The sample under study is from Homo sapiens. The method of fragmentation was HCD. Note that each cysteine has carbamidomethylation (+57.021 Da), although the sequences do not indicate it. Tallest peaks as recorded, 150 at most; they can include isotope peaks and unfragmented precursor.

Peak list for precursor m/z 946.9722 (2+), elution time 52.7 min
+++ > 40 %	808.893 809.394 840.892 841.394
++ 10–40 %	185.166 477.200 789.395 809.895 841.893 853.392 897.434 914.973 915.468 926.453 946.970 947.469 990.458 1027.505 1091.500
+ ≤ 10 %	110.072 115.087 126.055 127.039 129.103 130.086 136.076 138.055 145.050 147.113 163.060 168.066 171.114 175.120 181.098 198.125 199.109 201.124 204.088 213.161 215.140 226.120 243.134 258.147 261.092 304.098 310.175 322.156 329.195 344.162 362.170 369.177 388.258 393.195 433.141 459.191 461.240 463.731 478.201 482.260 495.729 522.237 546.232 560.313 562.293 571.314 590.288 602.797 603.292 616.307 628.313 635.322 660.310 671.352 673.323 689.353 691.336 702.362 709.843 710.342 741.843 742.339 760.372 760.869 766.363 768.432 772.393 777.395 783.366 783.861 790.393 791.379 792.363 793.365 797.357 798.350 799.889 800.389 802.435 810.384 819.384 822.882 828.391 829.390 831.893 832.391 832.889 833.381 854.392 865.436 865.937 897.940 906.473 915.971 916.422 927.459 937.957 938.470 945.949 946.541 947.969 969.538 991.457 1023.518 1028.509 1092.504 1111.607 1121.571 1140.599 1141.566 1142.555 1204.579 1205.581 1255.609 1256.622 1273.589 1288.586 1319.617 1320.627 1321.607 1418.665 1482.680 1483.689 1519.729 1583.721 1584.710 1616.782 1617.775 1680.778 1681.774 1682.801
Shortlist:
* VLPTYDITHSMLEAM(ox)R, almost certain
Mods: oxidation on M15; Mass error: +6.7 ppm; Intensity explained: 82%; Protein match: Protein O-glucosyltransferase 3 (POGLUT3, Q7Z4H8); Protein positions: 272-287; Precursor neutral mass: 1891.930 Da; Order not fixed by the main ion series: none
Identified fragments: 110.07: imm(H) | 136.08: imm(Y) | 171.11: int(PT-CO) | 175.12: y1 | 181.10: int(PT-H2O) | 185.17: a2 | 199.11: int(PT) | 213.16: b2 | 215.14: int(IT) | 243.13: int(LE) | 322.16: y2 | 329.20: y3-CH4SO | 344.16: int(PTY-H2O) | 362.17: int(PTY) | 393.20: y3 | 463.73: y8-CH4SO²⁺ | 477.20: int(PTYD) | 478.20: int(PTYD)+i | 495.73: y8²⁺ | 522.24: y4 | 590.29: int(PTYDI) | 602.80: y10²⁺ | 628.31: y11-CH4SO²⁺ | 635.32: y5 | 660.31: y11²⁺ | 689.35: b6 | 691.34: int(PTYDIT) | 702.36: y6-CH4SO | 709.84: y12-CH4SO²⁺ | 710.34: y12-CH4SO²⁺+i | 741.84: y12²⁺ | 742.34: y12²⁺+i | 760.37: y13-CH4SO²⁺ | 760.87: y13-CH4SO²⁺+i | 766.36: y6 | 777.40: b14-H2O²⁺ | 783.37: y13-H2O²⁺ | 783.86: y13-H2O²⁺+i | 789.40: y7-CH4SO | 790.39: y7-CH4SO+i | 792.36: y13²⁺ | 802.44: b7 | 808.89: y14-CH4SO²⁺ | 809.39: y14-CH4SO²⁺+i | 809.90: y14-CH4SO²⁺+2i | 831.89: y14-H2O²⁺ | 832.39: y14-H2O²⁺+i | 832.89: y14-H2O²⁺+2i | 840.89: y14²⁺ | 841.39: y14²⁺+i | 841.89: y14²⁺+2i | 853.39: y7 | 854.39: y7+i | 865.44: y15-CH4SO²⁺ | 865.94: y15-CH4SO²⁺+i | 897.43: y15²⁺ | 897.94: y15²⁺+i | 914.97: p-CH4SO²⁺ | 915.47: p-CH4SO²⁺+i | 915.97: p-CH4SO²⁺+2i | 926.45: y8-CH4SO | 927.46: y8-CH4SO+i | 937.96: p-H2O²⁺ | 946.97: p²⁺ | 947.47: p²⁺+i | 947.97: p²⁺+2i | 990.46: y8 | 991.46: y8+i | 1027.51: y9-CH4SO | 1028.51: y9-CH4SO+i | 1091.50: y9 | 1092.50: y9+i | 1204.58: y10 | 1205.58: y10+i | 1255.61: y11-CH4SO | 1256.62: y11-CH4SO+i | 1319.62: y11 | 1320.63: y11+i | 1482.68: y12 | 1483.69: y12+i | 1519.73: y13-CH4SO | 1583.72: y13 | 1616.78: y14-CH4SO | 1617.78: y14-CH4SO+i | 1680.78: y14 | 1681.77: y14+i